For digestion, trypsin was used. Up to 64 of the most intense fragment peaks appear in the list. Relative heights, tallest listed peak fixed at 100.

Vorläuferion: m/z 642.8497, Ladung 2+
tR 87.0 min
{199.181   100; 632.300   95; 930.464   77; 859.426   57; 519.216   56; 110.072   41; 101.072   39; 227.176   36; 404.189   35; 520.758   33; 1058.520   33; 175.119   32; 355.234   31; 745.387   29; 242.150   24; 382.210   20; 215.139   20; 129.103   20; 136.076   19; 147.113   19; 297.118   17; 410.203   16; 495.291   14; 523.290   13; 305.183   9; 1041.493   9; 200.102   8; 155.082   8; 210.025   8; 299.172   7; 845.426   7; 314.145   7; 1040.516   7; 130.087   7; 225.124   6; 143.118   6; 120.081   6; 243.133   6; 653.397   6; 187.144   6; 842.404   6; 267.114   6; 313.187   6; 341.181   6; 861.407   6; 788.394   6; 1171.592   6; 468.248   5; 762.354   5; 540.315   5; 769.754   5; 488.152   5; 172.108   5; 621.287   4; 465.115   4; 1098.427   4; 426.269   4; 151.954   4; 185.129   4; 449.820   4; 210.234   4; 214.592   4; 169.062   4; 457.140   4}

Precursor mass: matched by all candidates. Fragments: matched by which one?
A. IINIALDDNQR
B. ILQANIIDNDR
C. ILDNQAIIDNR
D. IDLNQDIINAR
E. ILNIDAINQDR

B
How many b and y ions match? 4 for A, 13 for B, 5 for C, 2 for D and 4 for E.

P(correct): 0.99
Peak assignments:
Imm-Q	101.07
int(QA-28)	172.11
y1	175.12
a2	199.18
int(QA)	200.10
b2	227.18
int(LQ)	242.15
int(ANI)	299.17
int(LQA)	313.19
int(QAN)	314.15
b3	355.23
y3	404.19
b4	426.27
y4	519.22
y9-18(2+)	520.76
b5-17	523.29
b5	540.32
y5	632.30
b6	653.40
y6	745.39
y7-17	842.40
y7	859.43
y8	930.46
y9-18	1040.52
y9-17	1041.49
y9	1058.52